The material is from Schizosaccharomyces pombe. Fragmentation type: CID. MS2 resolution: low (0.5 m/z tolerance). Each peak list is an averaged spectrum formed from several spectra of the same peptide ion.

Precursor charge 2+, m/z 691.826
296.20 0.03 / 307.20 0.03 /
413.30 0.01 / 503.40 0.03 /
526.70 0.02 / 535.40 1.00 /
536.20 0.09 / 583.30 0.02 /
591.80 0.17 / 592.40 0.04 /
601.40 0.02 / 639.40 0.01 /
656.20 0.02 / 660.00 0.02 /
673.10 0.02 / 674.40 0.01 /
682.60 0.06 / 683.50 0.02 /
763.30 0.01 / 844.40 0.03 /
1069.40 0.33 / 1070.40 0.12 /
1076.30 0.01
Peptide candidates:
1. VTIPQNM[+15.9949]FEC[+57.0215]K, 0.99
Molecular formula: C59H95N15O19S2 | Calculated monoisotopic mass: 1381.6370 Da | Taxon: Schizosaccharomyces pombe
Annotated peaks: {"y2": 307.20, "y4": 583.30, "y6": 844.40, "y8": 1069.40, "y8++": 535.40, "y9++": 591.80, "b3-H2O": 296.20, "y8 M+1": 1070.40}